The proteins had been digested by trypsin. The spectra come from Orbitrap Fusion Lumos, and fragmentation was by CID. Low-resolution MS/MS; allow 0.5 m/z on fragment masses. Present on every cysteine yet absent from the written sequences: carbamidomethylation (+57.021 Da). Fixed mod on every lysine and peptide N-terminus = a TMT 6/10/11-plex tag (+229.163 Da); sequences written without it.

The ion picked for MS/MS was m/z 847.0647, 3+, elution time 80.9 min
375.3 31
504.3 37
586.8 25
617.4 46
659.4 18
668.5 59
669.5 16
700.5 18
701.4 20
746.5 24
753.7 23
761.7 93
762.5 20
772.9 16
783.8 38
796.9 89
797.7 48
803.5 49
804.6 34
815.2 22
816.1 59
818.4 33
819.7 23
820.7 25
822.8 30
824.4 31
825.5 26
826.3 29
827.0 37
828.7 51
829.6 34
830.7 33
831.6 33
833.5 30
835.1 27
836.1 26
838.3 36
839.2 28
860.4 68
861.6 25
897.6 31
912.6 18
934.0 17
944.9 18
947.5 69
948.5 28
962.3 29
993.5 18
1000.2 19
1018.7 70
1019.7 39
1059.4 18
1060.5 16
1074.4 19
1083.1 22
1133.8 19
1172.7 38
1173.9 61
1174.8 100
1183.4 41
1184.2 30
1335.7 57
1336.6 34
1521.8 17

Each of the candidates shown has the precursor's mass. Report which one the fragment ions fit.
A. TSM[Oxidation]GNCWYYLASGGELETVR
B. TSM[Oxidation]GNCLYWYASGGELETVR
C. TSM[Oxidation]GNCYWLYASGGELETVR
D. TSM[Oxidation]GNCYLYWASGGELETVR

D - TSM[Oxidation]GNCYLYWASGGELETVR.

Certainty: high
Peak labels:
- 375.3: y3
- 504.3: y4
- 617.4: y5
- 746.5: y6
- 803.5: y7
- 947.5: y9
- 822.8: y14 2+
- 1059.4: b7
- 1172.7: b8
- 1335.7: b9
- 1521.8: b10
- 761.7: b10 2+
- 796.9: b11 2+
- 897.6: b14 2+
- 962.3: b15 2+
- 1083.1: b17 2+
- 1133.8: b18 2+
- 1183.4: b19 2+
- 1018.7: b16 2+ or y10
- 948.5: y9 13C
- 1336.6: b9 13C